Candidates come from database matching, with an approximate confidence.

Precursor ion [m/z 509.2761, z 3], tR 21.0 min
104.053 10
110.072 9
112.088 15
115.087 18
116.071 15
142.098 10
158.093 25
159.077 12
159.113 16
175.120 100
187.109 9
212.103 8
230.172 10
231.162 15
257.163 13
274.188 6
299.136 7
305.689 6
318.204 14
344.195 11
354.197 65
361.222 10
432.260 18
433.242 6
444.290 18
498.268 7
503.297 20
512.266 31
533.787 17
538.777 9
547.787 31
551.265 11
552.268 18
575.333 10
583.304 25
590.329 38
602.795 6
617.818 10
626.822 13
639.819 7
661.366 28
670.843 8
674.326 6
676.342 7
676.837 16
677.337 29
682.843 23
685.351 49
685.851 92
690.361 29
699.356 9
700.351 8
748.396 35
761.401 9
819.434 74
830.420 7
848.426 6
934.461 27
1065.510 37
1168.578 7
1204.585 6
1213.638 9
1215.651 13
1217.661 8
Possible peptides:
1. [TMTpro]-RMDASASAASVR: 99%
Modified residues: a TMTpro tag on the N-terminus; Monoisotopic mass: 1524.8003 Da; Cleavages seen: 11 of 11; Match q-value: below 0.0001; Taxon: Mus musculus; Measured neutral mass: 1524.806 Da; Order taken from the database: none
Fragment annotation: 104.05 is M immonium, 112.09 is R-17 immonium, 158.09 is y1-17, 159.08 is int. AS, 159.11 is int. SV-28, 175.12 is y1, 187.11 is int. SV, 231.16 is b1^2, 257.16 is y2-17, 274.19 is y2, 344.20 is y3-17, 354.20 is b3^2, 361.22 is y3, 432.26 is y4, 503.30 is y5, 512.27 is b7^2, 538.78 is b8-18^2, 547.79 is b8^2, 575.33 is b2-17, 583.30 is b9^2, 590.33 is y6, 617.82 is b10-18^2, 626.82 is b10^2, 661.37 is y7, 690.36 is b3-17, 748.40 is y8, 761.40 is b4-17, 819.43 is y9, 848.43 is b5-17, 934.46 is y10, 1065.51 is y11

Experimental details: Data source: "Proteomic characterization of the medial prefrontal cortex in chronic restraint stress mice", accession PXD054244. The sample was obtained from Mus musculus. The sample: material: medial prefrontal cortex. The protein sample was treated with trypsin for digestion. Instrument used: Orbitrap Fusion Lumos.